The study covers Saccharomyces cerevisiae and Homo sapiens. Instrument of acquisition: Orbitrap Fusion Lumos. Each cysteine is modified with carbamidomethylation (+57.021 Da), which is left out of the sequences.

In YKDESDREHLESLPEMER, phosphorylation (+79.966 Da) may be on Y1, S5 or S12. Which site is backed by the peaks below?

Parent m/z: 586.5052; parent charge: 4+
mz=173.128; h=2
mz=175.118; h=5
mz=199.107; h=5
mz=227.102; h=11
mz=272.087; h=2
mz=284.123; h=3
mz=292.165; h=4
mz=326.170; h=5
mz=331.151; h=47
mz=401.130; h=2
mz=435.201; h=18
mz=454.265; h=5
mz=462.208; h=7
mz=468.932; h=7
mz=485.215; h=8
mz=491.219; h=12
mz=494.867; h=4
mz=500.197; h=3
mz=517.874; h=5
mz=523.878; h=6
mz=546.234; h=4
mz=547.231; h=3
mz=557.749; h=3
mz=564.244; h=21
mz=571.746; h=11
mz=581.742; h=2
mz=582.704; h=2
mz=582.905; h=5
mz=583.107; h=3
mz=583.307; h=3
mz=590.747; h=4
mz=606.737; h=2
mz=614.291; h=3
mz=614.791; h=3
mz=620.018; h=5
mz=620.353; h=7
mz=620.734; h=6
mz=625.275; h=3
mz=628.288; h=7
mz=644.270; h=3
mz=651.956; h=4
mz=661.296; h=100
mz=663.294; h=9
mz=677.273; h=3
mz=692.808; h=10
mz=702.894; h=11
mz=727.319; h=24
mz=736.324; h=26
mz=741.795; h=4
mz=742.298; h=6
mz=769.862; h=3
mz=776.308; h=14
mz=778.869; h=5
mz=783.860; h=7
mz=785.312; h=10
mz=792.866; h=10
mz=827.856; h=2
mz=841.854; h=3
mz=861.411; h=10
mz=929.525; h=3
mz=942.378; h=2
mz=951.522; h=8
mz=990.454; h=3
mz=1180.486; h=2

S5 is the site: YKDES(+79.97)DREHLESLPEMER. Agreement with b2+ at 292.165 and y17+++ at 727.319 is found for S5 but not for Y1. S5 fits b11+++ at 494.867, b9++ at 620.734 and y7+ at 861.411; the alternative, S12, fails to.

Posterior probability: 0.99
Labelled peaks: y1+ at 175.118; y3+ at 435.201; y4+ at 564.244; y5+ at 661.296; y5++ at 331.151; y7+ at 861.411; y8+ at 990.454; y17+++ at 727.319; b2+ at 292.165; b9++ at 620.734; b10++ at 677.273; b11++ at 741.795; b11+++ at 494.867; b12++ at 785.312; b12+++ at 523.878; b13++ at 841.854; y4-H2O+ at 546.234; y5-NH3+ at 644.270; b9-H3PO4++ at 571.746; b10-H3PO4++ at 628.288; b11-H3PO4++ at 692.808; b12-H3PO4++ at 736.324; b12-H2O++ at 776.308; b13-H3PO4++ at 792.866; internal PE-CO at 199.107; internal PE at 227.102; y4-H2O+ 13C at 547.231; b11++ 13C at 742.298